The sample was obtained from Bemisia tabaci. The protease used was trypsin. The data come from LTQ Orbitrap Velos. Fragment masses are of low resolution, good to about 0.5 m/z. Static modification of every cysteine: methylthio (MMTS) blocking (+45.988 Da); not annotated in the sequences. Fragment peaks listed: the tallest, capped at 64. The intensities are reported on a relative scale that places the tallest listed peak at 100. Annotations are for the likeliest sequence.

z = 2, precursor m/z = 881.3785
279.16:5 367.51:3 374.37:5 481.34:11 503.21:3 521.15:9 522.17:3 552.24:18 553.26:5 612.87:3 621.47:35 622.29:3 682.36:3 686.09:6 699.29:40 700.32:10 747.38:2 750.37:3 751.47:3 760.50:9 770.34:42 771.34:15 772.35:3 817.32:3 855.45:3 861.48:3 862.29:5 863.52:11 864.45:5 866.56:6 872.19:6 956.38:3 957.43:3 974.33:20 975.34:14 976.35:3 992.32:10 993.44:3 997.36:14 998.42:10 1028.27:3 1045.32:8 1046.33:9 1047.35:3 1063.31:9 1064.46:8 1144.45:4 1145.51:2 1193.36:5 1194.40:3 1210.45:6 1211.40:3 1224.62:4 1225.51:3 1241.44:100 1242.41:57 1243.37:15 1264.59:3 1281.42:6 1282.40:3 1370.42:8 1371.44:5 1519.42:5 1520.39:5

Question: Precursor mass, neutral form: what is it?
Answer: Taking the proton mass 1.00728 off the m/z and then multiplying by 2 gives 1760.742 Da.

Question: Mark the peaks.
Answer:
- y4, 481.34
- b4-H2O, 503.21
- b4, 521.15
- b4 iso1, 522.17
- y5, 552.24
- y5 iso1, 553.26
- y11 2+, 621.47
- y6, 699.29
- y6 iso1, 700.32
- b6-H2O, 747.38
- y13 2+, 760.50
- y7, 770.34
- y7 iso1, 771.34
- b7-NH3, 862.29
- b8-H2O, 974.33
- b8, 992.32
- b8 iso1, 993.44
- y9, 997.36
- y9 iso1, 998.42
- b9-H2O, 1045.32
- b9-NH3, 1046.33
- b9-NH3 iso1, 1047.35
- b9, 1063.31
- b9 iso1, 1064.46
- y10, 1144.45
- y10 iso1, 1145.51
- b10-NH3, 1193.36
- b10-NH3 iso1, 1194.40
- b10, 1210.45
- b10 iso1, 1211.40
- y11, 1241.44
- y11 iso1, 1242.41
- b11-NH3, 1264.59
- b11, 1281.42
- b11 iso1, 1282.40
- y12, 1370.42
- y12 iso1, 1371.44
- y13, 1519.42
- y13 iso1, 1520.39

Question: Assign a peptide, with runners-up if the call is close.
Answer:
#1 ELCEPFNLAFANCAK - firm

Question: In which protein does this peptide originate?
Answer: COX assembly mitochondrial protein (BEMITA_LOCUS8309, A0A9P0AEF4), residues 53 to 67.

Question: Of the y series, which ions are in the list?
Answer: y4, y5, y6, y7, y9, y10, y11, y12 and y13.

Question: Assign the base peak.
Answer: m/z 1241.44 is identified as y11, representing the last 11 residues (PFNLAFANCAK), charge 1+.